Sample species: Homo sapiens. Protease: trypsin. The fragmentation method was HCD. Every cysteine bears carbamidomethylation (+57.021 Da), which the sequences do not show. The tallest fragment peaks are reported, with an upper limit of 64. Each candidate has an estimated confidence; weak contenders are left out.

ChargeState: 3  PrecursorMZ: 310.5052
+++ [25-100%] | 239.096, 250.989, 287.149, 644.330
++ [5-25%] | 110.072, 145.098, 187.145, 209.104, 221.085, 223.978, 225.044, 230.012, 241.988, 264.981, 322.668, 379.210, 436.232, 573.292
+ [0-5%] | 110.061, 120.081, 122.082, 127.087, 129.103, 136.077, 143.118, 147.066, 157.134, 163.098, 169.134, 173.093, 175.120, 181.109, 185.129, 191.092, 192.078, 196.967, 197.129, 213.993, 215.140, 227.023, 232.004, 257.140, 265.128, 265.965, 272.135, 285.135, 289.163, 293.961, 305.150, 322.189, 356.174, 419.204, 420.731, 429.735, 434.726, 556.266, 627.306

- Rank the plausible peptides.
  ATIAHFNR (99%)

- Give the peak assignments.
  175.12,y1
289.16,y2
436.23,y3
573.29,y4
287.15,y4++
644.33,y5
322.67,y5++
379.21,y6++
429.74,y7++
173.09,b2
272.14,y2-NH3
419.20,y3-NH3
556.27,y4-NH3
627.31,y5-NH3
420.73,y7-H2O++
145.10,a2
322.19,int(IAH)
356.17,int(AHF)
110.07,H immonium
120.08,F immonium